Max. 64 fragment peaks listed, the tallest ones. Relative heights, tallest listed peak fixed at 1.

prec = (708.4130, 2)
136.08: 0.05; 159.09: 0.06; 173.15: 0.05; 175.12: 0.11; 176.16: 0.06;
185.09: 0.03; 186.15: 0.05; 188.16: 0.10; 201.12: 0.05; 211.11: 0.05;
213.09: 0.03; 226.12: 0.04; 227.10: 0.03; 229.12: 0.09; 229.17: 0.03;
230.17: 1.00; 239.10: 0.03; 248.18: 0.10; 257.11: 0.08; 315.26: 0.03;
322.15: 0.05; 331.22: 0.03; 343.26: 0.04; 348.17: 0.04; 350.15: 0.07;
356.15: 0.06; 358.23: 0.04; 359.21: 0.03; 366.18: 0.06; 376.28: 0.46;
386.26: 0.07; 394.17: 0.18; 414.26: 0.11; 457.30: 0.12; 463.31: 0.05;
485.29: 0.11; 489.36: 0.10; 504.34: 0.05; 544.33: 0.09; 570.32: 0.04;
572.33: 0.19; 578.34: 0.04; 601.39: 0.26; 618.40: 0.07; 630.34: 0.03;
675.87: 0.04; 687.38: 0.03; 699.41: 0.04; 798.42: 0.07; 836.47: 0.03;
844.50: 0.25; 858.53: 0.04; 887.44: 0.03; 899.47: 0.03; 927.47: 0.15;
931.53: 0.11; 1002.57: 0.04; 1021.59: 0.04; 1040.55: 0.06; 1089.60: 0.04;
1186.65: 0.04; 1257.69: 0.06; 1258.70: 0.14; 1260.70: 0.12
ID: (+229.16)-PSASPEEIK(+229.16), probability 99%
Mods: a TMT 6/10/11-plex tag on the N-terminus and a TMT 6/10/11-plex tag on K9
Molecular formula: C57[13C]8H108N12[15N]2O20
Precursor mass error: +2.9 ppm
Backbone bonds with an ion: 7 of 8
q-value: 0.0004
Protein match: DnaJ homolog subfamily A member 4 (Dnaja4, Q9JMC3)
Organism: Mus musculus
Observed mass: 1414.811 Da
Order taken from the database: P5-E6
Matched peaks: 230.17 tag ion | 376.28 y1 | 844.50 y5 | 572.33 b4 | 927.47 b7 | 457.30 a3 | 414.26 b2 | 485.29 b3 | 931.53 y6 | 489.36 y2 | 544.33 a4 | 798.42 b6 | 618.40 y3 | 386.26 a2 | 356.15 int. PEE | 1040.55 b8 | 1089.60 y8 | 699.41 prec-H2O²⁺ | 1002.57 y7 | 899.47 a7

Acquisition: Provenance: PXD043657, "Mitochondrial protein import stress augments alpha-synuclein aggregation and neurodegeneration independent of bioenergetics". The sample material stems from Mus musculus. Recorded for this sample: material: spinal cord, Triton X-100 insoluble fraction; extract: 0.5% Triton X-100 insoluble fraction. Proteolysis was carried out with trypsin. The mass spectrometer was Orbitrap Fusion Lumos.